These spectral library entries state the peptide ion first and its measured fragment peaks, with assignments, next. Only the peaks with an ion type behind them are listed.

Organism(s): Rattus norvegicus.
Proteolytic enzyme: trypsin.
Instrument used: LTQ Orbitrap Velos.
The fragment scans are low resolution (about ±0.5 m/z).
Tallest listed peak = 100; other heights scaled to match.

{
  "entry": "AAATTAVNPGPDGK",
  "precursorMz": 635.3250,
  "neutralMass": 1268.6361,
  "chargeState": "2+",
  "peaks": [[398.31, 15, "b5-H2O or y4-H2O"], [416.28, 20, "y4 or b5"], [469.29, 17, "b6-H2O"], [487.32, 20, "b6"], [528.66, 10, "y11++"], [564.38, 16, "y12++"], [568.42, 31, "b7-H2O"], [570.38, 100, "y6"], [571.39, 30, "y6 isotope"], [626.52, 86, "p-H2O++"], [682.39, 20, "b8-H2O"], [684.39, 72, "y7"], [685.39, 14, "y7 isotope"], [700.41, 36, "b8"], [783.46, 63, "y8"], [854.47, 44, "y9"], [955.53, 27, "y10"]]
}
Estimated confidence: firm, 99%